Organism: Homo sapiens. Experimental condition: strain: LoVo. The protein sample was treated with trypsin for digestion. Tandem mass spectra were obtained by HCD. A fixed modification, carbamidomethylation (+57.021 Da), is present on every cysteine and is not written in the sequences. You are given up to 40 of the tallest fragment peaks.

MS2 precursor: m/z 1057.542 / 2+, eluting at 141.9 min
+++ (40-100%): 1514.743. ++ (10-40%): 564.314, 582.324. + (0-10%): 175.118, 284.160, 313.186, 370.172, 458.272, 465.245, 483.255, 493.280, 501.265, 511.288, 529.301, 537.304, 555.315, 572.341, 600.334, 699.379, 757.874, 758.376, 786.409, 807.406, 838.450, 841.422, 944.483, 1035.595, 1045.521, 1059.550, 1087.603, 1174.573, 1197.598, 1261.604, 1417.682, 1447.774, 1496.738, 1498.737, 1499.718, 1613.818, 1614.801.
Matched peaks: {"175.118": "y1 +R", "458.272": "y4 +PSV", "699.379": "y7 +PGS", "786.409": "y8 +S", "944.483": "y10 +SA", "1045.521": "y11 +T", "1174.573": "y12 +E", "1261.604": "y13 +S", "1417.682": "y15 +GV", "1514.743": "y16 +P", "757.874": "y16²⁺", "1613.818": "y17 +V", "807.406": "y17²⁺", "501.265": "b6", "600.334": "b7 +V", "1496.738": "y16-H2O", "370.172": "b5-H2O", "483.255": "b6-H2O", "582.324": "b7-H2O", "572.341": "a7", "284.160": "internal-PSV", "758.376": "y16²⁺ M+1"}
Proposed peptide: GAASTLVPGVSETSASPGSPSVR
Match confidence: 0.99
Alternative assignments: none in contention
PTMs: none
Molecular formula: C88H148N26O34
Cleavages seen: 11 of 22
From protein: Helicase SRCAP (SRCAP, Q6ZRS2)
Species: Homo sapiens
Neutral mass: 2113.069 Da
Order taken from the database: G1-L6, G9-V10, S14-A15, P17-S19, P20-V22